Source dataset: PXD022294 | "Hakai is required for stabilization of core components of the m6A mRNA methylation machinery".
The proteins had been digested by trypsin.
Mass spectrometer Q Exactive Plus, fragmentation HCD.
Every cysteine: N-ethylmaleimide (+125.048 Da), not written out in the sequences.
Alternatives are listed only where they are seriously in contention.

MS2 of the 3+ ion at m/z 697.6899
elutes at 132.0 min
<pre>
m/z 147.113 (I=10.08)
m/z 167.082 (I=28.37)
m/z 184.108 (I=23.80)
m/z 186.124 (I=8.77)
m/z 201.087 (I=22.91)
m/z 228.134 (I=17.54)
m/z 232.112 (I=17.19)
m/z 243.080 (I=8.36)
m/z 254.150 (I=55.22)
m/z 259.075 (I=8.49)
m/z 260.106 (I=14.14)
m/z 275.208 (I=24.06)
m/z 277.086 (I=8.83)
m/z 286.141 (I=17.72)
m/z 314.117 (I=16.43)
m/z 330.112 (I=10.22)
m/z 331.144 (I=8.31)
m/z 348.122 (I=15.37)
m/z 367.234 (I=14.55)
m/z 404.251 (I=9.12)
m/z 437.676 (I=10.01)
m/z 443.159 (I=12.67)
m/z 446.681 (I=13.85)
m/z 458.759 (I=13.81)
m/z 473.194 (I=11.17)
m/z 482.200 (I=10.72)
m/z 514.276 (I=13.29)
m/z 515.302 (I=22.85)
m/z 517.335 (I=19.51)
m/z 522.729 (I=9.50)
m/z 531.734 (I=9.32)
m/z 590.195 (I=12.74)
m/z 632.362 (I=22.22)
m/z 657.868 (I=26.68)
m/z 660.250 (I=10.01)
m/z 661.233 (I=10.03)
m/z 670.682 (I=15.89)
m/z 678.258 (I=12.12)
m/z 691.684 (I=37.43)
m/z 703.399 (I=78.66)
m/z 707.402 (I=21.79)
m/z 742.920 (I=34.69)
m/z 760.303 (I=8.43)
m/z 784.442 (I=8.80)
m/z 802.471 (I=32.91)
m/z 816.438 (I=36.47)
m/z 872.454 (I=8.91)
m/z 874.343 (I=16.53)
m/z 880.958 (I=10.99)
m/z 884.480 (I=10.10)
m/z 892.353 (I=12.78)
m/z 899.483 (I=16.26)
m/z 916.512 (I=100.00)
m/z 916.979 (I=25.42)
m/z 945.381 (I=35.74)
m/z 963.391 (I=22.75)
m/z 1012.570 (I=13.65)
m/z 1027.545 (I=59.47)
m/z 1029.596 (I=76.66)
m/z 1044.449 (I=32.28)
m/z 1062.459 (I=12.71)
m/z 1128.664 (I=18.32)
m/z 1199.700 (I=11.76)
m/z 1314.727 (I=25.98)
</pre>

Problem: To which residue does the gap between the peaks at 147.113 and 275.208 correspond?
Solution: The observed gap, 128.095, agrees with the residue mass of lysine (K), 128.095.

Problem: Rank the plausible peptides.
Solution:
#1 QMAEM[Oxidation]AVDAVLNVADIEKK - secure

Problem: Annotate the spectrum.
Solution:
  916.512 y8+
  703.399 y6+
  1029.596 y9+
  691.684 p-H2O+++
  816.438 y15++
  945.381 b9-H2O+
  742.920 y14++
  802.471 y7+
  1044.449 b10-H2O+
  657.868 y12++
  1314.727 y12+
  275.208 y2+
  201.087 int AE
  515.302 y9++
  963.391 b9+
  632.362 y5+
  707.402 y13++
  517.335 y4+
  1128.664 y10+
  286.141 int AVD
  228.134 int LN
  232.112 a2+
  874.343 b8-H2O+
  314.117 b3-NH3+
  899.483 y8-NH3+
  348.122 int AEM[Oxidation]
  260.106 b2+
  458.759 y8++
  1012.570 y9-NH3+
  892.353 b8+
  590.195 b5-NH3+
  1062.459 b10+
  443.159 b4-NH3+
  678.258 b6+
  1199.700 y11+
  880.958 y16++
  330.112 int AEM[Oxidation]-H2O
  147.113 y1+
  661.233 b6-NH3+
  660.250 b6-H2O+
  404.251 y3+
  872.454 y16-NH3++
  277.086 int EM[Oxidation]
  784.442 y15-CH4SO++
  259.075 int EM[Oxidation]-H2O
  760.303 b7-NH3+
  243.080 b2-NH3+
  331.144 b3+